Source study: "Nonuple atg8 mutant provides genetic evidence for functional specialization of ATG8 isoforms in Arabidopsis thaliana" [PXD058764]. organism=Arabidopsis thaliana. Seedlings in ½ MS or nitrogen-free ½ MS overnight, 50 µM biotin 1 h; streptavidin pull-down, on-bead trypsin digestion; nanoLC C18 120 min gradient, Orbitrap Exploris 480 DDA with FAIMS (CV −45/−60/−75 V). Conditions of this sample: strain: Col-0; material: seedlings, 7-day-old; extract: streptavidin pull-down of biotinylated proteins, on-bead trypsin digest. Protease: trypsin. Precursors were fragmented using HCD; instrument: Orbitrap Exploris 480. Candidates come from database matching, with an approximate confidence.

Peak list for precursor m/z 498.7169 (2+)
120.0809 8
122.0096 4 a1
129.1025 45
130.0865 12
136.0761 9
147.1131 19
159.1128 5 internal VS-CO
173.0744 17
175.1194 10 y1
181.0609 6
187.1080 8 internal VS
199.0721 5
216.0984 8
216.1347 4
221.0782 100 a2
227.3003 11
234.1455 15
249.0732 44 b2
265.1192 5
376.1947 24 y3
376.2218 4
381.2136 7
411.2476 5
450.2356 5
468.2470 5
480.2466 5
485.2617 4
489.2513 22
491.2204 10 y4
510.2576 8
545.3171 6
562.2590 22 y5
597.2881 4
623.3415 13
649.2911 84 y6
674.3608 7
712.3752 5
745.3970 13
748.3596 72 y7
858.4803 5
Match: C[Methylthio]VVSADSNR (prob. 99%)
Monoisotopic mass: 995.4165 Da
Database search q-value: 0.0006
From protein: Mannosylglycoprotein endo-beta-mannosidase (EBM, Q75W54)
Location: 851-859
Protein's organism: Arabidopsis thaliana
Precursor neutral mass: 995.419 Da